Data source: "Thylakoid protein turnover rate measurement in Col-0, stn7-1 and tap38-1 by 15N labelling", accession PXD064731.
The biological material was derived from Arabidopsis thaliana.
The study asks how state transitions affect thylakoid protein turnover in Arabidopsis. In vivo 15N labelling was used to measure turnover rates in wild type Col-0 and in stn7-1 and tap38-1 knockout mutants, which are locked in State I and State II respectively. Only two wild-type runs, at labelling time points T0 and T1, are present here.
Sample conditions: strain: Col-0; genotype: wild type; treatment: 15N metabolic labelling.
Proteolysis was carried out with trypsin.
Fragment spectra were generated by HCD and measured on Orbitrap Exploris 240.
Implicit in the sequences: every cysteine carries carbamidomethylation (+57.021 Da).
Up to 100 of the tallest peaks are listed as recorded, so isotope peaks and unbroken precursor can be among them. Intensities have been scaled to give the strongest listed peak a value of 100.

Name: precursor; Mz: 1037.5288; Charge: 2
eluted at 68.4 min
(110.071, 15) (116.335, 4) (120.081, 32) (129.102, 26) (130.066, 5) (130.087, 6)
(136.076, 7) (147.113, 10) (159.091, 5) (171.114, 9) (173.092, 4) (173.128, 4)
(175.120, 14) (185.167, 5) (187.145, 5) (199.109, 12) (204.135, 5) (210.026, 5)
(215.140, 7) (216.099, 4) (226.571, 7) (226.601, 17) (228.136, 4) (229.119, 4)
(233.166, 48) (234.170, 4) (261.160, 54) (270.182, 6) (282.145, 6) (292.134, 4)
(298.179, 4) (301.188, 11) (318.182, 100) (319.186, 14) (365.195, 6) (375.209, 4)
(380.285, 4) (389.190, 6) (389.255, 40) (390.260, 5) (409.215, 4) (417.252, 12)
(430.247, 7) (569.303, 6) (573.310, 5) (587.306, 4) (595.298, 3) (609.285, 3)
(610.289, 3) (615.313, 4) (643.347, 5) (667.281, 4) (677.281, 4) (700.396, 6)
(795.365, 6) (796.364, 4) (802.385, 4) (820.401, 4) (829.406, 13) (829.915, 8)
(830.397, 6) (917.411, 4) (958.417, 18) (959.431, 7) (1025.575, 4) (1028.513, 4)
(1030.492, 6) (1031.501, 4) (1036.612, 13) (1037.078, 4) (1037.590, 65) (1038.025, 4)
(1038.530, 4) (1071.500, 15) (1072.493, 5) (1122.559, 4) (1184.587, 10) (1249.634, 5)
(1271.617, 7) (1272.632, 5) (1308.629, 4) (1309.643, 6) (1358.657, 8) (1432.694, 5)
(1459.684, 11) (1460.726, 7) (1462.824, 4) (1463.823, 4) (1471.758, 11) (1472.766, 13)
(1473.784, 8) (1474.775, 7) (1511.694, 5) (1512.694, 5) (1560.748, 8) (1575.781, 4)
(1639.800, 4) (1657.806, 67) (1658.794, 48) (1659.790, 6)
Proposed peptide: FLGVPTTSSLLYQEEFDK (very strong, 99%)
Modifications: none; Molecular formula: C96H144N20O31; Theoretical neutral mass: 2073.0306 Da; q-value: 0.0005; Cleavage: one end was not made by the enzyme; Stretches of unproven order: F1-L2, Q13-E15, F16-D17
Fragment assignments: 147.113 y1; 409.215 y3; 795.365 y6; 958.417 y7; 1071.500 y8; 1184.587 y9; 1271.617 y10; 1358.657 y11; 1459.684 y12; 1560.748 y13; 1657.806 y14; 829.406 y14²⁺; 261.160 b2; 318.182 b3; 417.252 b4; 129.102 y1-H2O; 130.087 y1-NH3; 1639.800 y14-H2O; 820.401 y14-H2O²⁺; 233.166 a2; 389.255 a4; 1028.513 p-H2O²⁺; 171.114 internal-LG; 199.109 internal-PT; 270.182 internal-LGV; 298.179 internal-VPT; 587.306 internal-PTTSSL; 120.081 immonium F; 136.076 immonium Y; 234.170 a2 isotope; 319.186 b3 isotope; 390.260 a4 isotope; 796.364 y6 isotope; 829.915 y14²⁺ isotope